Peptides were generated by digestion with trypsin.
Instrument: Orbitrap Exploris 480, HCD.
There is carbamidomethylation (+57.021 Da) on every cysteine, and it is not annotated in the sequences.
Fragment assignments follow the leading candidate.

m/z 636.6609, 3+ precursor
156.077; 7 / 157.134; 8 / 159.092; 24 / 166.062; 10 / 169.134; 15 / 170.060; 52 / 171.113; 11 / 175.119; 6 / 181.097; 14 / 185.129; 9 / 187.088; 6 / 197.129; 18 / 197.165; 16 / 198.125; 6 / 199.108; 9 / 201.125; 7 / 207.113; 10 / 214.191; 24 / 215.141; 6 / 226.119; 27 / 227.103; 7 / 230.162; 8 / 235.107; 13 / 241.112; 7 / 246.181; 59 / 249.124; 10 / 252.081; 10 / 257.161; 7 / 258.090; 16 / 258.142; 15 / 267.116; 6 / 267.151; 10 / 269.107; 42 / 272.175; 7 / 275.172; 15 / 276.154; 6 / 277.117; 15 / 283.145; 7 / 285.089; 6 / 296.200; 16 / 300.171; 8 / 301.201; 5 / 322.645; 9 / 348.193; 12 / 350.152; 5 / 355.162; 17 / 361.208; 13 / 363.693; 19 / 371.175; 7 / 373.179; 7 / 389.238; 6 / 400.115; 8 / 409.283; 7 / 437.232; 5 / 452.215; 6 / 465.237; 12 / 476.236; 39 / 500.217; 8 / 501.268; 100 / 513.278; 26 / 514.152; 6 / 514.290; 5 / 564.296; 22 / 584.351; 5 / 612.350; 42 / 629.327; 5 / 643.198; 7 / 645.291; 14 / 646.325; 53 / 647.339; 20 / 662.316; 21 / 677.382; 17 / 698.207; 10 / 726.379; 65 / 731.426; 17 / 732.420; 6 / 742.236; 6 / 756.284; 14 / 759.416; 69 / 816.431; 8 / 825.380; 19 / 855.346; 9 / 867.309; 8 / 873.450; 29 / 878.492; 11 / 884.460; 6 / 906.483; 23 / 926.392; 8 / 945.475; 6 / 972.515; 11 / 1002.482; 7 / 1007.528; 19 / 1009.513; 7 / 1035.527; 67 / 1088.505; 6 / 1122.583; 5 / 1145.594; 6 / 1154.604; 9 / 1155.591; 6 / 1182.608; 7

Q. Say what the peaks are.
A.
- 257.161: y2-H2O
- 258.142: y2-NH3
- 275.172: y2
- 355.162: int. QPE
- 363.693: y6++
- 437.232: y7++
- 452.215: int. PQPE
- 501.268: y4
- 513.278: b4
- 584.351: a5
- 612.350: b5
- 629.327: y5
- 726.379: y6
- 731.426: a6
- 759.416: b6
- 873.450: y7
- 878.492: a7
- 906.483: b7
- 1002.482: y8
- 1007.528: a8
- 1035.527: b8

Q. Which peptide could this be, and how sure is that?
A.
1) RVQEVFFEFPQPEQK | firm

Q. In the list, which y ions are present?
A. y2, y4, y5, y6, y7 and y8.